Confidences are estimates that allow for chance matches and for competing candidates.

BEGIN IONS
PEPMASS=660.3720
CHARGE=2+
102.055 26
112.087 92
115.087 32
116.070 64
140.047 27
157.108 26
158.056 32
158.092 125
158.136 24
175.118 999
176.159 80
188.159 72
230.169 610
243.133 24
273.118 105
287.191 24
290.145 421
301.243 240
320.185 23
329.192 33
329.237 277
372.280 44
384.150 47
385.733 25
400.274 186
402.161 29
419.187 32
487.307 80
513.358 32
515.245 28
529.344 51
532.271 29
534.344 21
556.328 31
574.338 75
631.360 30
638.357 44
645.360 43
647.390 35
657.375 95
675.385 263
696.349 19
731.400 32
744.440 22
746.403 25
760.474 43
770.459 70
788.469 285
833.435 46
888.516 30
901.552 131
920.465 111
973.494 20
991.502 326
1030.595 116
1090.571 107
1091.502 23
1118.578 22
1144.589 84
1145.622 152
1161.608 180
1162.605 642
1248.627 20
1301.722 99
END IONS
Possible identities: {"(+229.16)-VASSTLLEDR": "confident, 99%"}
Formula: C53[13C]4H99N14[15N]O20
Mass error: -0.1 ppm
Bond coverage: 9 of 9
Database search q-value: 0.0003
From protein: Vesicle tethering protein Uso1/P115-like head domain-containing protein (NEMVEDRAFT_v1g181511, A7RSQ0)
Residues: 33-42
Species: Nematostella vectensis
Observed mass: 1318.729 Da
Interpreted peaks:
- 102.06: imm(E)
- 112.09: imm(R-NH3)
- 157.11: y1-H2O
- 158.09: y1-NH3
- 175.12: y1
- 230.17: whole tag
- 243.13: LE internal
- 273.12: y2-NH3
- 290.15: y2
- 301.24: a1
- 329.24: b1
- 372.28: a2
- 400.27: b2
- 402.16: y3-NH3
- 419.19: y3
- 487.31: b3
- 515.25: y4-NH3
- 532.27: y4
- 556.33: b4-H2O
- 574.34: b4
- 645.36: y5
- 647.39: a5
- 657.38: b5-H2O
- 675.39: b5
- 746.40: y6
- 760.47: a6
- 770.46: b6-H2O
- 788.47: b6
- 833.44: y7
- 901.55: b7
- 920.47: y8
- 973.49: y9-H2O
- 991.50: y9
- 1030.60: b8
- 1145.62: b9

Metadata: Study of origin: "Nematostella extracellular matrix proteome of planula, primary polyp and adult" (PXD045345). The sample was sourced from Nematostella vectensis. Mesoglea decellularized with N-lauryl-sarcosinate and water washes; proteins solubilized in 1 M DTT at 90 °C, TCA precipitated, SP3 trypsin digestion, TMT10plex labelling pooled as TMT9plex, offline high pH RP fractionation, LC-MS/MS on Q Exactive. Conditions of this sample: material: decellularized mesoglea (extracellular matrix). Protein digestion was performed with trypsin. Instrument | Q Exactive.